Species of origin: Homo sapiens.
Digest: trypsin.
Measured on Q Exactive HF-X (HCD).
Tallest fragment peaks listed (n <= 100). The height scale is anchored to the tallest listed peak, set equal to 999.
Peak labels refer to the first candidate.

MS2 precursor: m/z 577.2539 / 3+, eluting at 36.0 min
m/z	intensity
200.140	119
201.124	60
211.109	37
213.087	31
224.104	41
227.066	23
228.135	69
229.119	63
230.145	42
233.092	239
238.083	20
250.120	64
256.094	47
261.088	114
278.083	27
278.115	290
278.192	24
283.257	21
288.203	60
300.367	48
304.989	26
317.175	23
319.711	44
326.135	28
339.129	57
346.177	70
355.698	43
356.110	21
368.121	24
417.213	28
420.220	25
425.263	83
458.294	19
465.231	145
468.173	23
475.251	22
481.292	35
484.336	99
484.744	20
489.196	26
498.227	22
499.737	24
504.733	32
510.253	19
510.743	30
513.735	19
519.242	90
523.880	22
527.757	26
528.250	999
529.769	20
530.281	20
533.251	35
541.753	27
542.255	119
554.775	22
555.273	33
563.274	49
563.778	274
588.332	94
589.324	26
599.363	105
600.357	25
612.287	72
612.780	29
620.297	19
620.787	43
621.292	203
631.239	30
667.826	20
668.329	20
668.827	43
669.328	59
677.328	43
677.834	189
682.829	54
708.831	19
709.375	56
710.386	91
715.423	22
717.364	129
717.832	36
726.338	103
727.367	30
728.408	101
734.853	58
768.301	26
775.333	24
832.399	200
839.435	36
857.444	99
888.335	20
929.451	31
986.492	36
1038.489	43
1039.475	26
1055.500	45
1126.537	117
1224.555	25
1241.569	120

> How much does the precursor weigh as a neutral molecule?
The value is 1728.740 Da, the product of (m/z − 1.00728) and 3.

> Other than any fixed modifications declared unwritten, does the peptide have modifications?
Yes: phosphorylation on S6, a SILAC label on K13 and a SILAC label on K14.

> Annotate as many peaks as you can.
[(200.140, "NL-CO internal"), (201.124, "LD-CO internal"), (228.135, "NL internal"), (229.119, "LD internal"), (250.120, "a2"), (261.088, "b2-NH3"), (278.115, "b2"), (283.257, "y2"), (355.698, "y6-H2O 2+"), (420.220, "y7-H2O 2+"), (484.336, "y4"), (484.744, "y8-H2O 2+"), (489.196, "b4-NH3"), (563.778, "y10-H3PO4 2+"), (599.363, "y5"), (621.292, "y11-H3PO4 2+"), (677.834, "y12-H3PO4 2+"), (728.408, "y6"), (734.853, "y13-H3PO4 2+"), (775.333, "b7-H3PO4"), (839.435, "y7-H2O"), (857.444, "y7"), (986.492, "y8"), (1241.569, "y11-H3PO4")]

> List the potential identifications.
1) YNLDAS[Phospho]EEEDSNK[Label:2H(4)]K[Label:2H(4)] - very high

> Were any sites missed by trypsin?
Zero.

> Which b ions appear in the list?
b2.